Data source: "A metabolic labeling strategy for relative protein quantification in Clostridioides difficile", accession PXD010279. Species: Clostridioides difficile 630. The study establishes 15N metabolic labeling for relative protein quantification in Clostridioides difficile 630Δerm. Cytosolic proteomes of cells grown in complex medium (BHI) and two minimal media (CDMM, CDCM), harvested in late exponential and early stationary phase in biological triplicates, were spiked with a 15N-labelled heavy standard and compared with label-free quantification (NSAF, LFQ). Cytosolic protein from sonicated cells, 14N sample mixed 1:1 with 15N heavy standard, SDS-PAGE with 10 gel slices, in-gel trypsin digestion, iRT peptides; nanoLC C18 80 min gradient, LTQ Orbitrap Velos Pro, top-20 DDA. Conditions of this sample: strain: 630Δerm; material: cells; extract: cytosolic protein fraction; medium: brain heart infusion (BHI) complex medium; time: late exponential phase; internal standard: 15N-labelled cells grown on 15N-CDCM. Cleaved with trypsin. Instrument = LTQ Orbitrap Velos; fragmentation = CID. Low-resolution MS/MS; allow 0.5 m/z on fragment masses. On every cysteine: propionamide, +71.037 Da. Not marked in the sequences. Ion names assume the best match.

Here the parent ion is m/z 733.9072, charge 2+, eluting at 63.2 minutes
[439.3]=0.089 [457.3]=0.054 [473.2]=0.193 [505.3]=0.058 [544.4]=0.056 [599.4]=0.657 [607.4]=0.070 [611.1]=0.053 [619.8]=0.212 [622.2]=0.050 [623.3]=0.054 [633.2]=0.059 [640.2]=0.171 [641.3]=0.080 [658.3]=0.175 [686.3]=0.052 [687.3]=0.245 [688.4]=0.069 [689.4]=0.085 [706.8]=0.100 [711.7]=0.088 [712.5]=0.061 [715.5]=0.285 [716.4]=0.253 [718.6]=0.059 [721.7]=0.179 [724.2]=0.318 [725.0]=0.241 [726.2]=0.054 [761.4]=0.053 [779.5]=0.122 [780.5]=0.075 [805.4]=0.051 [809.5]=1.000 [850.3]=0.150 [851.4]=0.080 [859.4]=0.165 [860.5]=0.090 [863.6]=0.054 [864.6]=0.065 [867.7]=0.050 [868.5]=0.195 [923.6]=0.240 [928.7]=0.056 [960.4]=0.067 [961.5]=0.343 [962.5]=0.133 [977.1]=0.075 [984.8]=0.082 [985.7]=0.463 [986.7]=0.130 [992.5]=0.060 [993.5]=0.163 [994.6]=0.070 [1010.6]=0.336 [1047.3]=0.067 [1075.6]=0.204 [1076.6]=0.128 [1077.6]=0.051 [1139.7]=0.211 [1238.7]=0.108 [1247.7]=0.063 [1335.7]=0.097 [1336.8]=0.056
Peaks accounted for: 599.4 (y5); 809.5 (y7); 923.6 (y8); 1010.6 (y9); 1139.7 (y10); 1238.7 (y11); 619.8 (y11^2+); 457.3 (b4); 544.4 (b5); 658.3 (b6); 868.5 (b8); 993.5 (y9-NH3); 439.3 (b4-H2O); 640.2 (b6-H2O); 641.3 (b6-H2O isotope); 994.6 (y9-NH3 isotope)
Peptide: EVVESNPIPELLK - firm
Mods: none | Calculated mass: 1465.8028 Da | Precursor mass error: -2.0 ppm | Backbone bonds with an ion: 6 of 12 | Organism: Clostridioides difficile | Neutral mass: 1465.800 Da | Residues whose order the peaks leave open: E1-V2, P7-I8, P9-K13